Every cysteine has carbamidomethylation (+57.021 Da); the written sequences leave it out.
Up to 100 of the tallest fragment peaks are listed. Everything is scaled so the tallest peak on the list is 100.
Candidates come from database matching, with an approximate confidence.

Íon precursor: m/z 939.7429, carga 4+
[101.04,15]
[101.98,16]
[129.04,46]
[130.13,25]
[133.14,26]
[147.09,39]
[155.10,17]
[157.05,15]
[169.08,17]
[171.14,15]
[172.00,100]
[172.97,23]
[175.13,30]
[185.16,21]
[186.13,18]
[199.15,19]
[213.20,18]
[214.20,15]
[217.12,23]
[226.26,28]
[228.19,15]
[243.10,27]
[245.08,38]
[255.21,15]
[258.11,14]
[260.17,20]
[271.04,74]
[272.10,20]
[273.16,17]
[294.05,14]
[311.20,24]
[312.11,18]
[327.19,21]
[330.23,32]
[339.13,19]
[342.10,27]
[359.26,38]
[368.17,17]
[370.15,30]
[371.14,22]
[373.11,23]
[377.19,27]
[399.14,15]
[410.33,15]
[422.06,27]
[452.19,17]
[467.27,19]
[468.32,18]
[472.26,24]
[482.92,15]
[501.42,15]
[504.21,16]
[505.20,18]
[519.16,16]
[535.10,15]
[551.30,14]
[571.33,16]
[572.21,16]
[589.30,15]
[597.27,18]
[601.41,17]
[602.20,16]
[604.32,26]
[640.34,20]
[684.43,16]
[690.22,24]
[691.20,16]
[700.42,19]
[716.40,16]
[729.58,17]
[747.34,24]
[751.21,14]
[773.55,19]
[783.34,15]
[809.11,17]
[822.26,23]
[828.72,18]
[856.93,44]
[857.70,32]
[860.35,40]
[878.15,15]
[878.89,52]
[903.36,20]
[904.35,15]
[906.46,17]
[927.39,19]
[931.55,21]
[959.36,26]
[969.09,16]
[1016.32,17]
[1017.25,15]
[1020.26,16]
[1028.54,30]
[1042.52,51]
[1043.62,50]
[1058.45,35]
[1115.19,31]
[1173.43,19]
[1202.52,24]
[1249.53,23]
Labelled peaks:
y1 +K: 147.09
y2 +L: 260.17
y3 +V: 359.26
y4 +I: 472.26
y6 +TE[Methyl]: 716.40
y9 +PTQ: 1042.52
y10 +C: 1202.52
b2 +GN: 172.00
b3 +V: 271.04
b4 +V: 370.15
b6 +NL: 597.27
y1-H2O: 129.04
a3 or y2-NH3: 243.10
y14^2 or b24^3: 809.11
Leading candidate: GNVVNLSLGFSHPVDHQLPAGITAECPTQTE[Methyl]IVLK - less likely, 30% / other - more likely than not, 70%

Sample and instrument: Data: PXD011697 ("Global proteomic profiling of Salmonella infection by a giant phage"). This sample is of Salmonella phage SPN3US origin. Sample details: material: cells; medium: M9CA medium with glucose. Proteins were digested with trypsin. The peptides were measured on Orbitrap Fusion Lumos. Low-resolution MS/MS; allow 0.5 m/z on fragment masses.